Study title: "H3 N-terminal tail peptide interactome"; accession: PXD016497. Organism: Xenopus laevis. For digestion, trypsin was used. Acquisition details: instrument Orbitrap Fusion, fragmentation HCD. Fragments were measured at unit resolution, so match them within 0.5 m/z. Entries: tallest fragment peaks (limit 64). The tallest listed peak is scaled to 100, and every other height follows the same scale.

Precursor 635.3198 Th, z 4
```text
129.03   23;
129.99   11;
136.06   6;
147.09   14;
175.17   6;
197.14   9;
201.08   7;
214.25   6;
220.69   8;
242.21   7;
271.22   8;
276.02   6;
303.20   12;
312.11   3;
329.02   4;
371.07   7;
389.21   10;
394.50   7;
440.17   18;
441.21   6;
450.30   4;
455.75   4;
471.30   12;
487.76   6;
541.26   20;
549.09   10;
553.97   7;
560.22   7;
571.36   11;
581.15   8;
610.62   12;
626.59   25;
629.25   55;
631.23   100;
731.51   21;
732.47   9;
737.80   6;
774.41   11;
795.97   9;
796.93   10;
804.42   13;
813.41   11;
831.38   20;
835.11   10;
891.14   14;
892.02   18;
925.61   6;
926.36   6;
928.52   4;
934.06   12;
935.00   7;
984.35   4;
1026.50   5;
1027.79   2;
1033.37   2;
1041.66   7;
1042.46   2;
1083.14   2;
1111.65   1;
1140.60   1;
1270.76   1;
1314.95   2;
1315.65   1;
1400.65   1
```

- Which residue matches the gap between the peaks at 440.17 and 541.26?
  Peak-to-peak difference 101.09; matches threonine (T), residue mass 101.05.

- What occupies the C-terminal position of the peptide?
  Arginine (R).

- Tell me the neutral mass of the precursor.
  In daltons, 2537.250, from (m/z − 1.00728) × 4.

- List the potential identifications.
  * QAEQDGKLEEERLAAESITHGAR | almost certain, 99%

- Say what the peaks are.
  175.17: y1 | 303.20: y3 | 440.17: y4 | 220.69: y4^2 | 541.26: y5 | 271.22: y5^2 | 984.35: y18^2 | 804.42: y22^3 | 329.02: b3 | 731.51: y20-H2O^3 | 312.11: b3-NH3 | 934.06: b17-H2O^2 | 471.30: y9^2 or y13^3 | 629.25: b6 or b11^2 | 835.11: y15^2 or b15^2 | 631.23: parent-H2O^4 | 441.21: y4 isotope

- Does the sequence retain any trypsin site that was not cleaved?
  2: after K7 and R12.

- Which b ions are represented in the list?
  b3.

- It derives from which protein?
  MGC132396 protein (tbcb.S, Q3KPK1), residues 143 to 165.